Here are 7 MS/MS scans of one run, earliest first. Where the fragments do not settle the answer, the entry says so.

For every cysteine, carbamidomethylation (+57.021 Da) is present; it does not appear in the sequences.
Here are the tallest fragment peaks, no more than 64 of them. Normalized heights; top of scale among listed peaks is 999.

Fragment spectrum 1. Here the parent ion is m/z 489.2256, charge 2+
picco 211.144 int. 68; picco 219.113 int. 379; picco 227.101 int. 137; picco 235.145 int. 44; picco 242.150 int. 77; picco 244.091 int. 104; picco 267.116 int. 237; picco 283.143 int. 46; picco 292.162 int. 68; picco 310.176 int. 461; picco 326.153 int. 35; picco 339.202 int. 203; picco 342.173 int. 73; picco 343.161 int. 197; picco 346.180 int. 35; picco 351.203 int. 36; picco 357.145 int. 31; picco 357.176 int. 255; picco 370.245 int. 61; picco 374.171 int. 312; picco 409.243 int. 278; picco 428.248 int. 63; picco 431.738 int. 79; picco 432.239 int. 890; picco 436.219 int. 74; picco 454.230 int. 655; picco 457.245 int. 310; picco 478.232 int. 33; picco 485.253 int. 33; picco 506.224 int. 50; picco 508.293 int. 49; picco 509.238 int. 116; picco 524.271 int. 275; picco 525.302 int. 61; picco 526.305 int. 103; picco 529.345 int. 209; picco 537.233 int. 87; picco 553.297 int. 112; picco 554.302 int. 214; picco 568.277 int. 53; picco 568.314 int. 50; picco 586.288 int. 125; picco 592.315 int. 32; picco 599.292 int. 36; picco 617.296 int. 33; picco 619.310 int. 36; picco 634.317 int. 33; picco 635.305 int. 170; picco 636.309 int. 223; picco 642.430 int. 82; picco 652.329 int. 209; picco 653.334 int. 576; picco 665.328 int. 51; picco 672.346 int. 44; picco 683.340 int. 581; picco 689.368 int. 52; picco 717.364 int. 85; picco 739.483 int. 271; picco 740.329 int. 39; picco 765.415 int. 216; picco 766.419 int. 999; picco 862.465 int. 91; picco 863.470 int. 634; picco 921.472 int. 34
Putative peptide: YMPEFYK
Match probability: 75%
Runners-up: nothing close
Measured neutral mass: 976.437 Da
What each peak is: 267.116 (a2); 310.176 (y2); 342.173 (y5++); 457.245 (y3); 568.277 (y4-H2O); 586.288 (y4); 665.328 (y5-H2O); 683.340 (y5)

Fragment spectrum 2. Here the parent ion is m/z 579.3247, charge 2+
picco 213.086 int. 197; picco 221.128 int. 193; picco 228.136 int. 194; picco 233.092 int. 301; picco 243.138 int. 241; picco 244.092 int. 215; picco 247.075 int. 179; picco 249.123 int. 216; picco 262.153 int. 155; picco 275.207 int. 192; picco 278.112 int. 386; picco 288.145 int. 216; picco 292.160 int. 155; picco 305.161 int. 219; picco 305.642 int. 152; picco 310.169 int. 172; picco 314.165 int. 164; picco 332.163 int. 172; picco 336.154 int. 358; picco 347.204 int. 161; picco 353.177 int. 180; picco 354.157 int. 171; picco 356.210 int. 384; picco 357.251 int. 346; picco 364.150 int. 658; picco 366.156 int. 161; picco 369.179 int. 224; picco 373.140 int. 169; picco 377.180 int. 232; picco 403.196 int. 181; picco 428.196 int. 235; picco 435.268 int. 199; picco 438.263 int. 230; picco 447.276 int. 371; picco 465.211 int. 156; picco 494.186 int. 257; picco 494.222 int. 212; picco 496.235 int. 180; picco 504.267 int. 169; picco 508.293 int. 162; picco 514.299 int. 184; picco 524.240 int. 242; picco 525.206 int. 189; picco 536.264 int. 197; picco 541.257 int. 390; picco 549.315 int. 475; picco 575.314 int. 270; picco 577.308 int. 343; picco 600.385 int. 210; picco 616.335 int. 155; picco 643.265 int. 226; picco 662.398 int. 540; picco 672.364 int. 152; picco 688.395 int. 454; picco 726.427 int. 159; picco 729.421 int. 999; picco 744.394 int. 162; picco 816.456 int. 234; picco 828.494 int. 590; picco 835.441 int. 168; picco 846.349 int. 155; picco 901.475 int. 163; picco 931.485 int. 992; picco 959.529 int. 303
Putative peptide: no confident match
Measured neutral mass: 1156.635 Da

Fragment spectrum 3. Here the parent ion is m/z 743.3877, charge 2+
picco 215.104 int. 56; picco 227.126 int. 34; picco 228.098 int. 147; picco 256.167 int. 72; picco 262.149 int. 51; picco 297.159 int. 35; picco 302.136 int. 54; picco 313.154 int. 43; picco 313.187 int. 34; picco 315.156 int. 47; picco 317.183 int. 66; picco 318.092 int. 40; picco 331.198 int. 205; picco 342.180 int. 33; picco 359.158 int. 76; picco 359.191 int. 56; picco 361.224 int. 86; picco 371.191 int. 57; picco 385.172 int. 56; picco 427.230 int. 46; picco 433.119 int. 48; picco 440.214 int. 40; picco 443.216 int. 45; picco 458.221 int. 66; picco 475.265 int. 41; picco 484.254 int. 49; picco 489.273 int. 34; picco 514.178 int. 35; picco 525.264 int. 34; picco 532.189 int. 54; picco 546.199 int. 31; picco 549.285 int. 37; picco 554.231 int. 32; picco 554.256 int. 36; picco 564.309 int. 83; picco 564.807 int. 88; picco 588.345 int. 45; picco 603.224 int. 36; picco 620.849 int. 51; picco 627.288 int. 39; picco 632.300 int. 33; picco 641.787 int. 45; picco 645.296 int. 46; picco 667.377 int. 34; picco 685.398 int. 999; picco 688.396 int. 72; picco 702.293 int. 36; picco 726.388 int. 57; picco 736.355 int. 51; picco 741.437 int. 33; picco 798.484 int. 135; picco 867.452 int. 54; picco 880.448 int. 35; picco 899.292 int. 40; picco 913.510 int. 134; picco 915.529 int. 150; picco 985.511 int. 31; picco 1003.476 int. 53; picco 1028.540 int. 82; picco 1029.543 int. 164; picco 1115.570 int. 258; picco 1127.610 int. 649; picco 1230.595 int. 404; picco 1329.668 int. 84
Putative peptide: LGAESDNVNIAVGAR
Match probability: 55%
Runners-up: nothing close
Measured neutral mass: 1484.761 Da
What each peak is: 371.191 (b4); 440.214 (b5-H2O); 458.221 (b5); 549.285 (y11-H2O++); 913.510 (y9); 1028.540 (y10); 1115.570 (y11)

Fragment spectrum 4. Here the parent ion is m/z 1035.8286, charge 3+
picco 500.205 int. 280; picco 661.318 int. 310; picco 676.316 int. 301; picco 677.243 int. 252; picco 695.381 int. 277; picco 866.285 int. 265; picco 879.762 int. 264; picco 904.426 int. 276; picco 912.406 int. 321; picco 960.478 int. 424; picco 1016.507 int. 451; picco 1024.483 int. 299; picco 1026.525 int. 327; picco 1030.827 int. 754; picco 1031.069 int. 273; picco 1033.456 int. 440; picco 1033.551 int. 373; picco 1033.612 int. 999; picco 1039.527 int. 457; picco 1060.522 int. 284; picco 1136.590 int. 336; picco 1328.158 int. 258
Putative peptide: no reliable match
Measured neutral mass: 3104.464 Da

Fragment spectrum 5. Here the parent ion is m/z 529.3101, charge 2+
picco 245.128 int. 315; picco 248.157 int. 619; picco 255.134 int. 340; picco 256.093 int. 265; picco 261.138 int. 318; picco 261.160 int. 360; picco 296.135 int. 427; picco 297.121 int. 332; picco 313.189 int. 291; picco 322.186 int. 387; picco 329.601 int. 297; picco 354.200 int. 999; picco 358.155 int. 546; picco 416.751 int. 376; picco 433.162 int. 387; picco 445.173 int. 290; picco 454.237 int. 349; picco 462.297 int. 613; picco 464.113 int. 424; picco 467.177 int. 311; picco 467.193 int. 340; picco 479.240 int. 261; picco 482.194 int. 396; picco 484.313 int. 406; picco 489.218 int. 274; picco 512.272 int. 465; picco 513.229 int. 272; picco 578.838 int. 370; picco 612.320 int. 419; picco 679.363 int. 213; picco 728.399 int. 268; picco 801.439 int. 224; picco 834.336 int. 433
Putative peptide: unidentified
Measured neutral mass: 1056.606 Da

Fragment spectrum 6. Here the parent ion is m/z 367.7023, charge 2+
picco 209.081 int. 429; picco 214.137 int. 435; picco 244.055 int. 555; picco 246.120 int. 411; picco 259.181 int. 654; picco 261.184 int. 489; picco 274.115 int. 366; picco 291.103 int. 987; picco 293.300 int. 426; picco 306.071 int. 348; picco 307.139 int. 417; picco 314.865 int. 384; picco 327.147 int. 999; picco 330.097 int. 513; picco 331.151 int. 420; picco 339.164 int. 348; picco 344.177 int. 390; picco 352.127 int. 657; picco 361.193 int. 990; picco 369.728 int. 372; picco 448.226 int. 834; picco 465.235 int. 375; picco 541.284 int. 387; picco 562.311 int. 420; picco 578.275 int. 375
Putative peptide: TARMGAK
Match probability: 55%
Runners-up: nothing close
Measured neutral mass: 733.390 Da
What each peak is: 562.311 (y5)

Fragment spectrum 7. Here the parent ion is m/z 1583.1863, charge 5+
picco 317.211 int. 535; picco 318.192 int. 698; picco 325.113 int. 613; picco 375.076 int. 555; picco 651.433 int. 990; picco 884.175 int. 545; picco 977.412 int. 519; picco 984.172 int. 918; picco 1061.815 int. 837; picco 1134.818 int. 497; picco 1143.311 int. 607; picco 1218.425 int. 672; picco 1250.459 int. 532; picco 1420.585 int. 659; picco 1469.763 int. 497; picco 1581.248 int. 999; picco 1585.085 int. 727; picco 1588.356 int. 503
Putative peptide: unidentified
Measured neutral mass: 7910.895 Da

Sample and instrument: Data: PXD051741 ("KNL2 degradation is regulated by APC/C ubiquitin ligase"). The sample is from Arabidopsis thaliana. Conditions of this sample: extract: IgG bead affinity purification, in-gel tryptic digest. Digestion of the proteins employed trypsin. Spectrometer: maXis.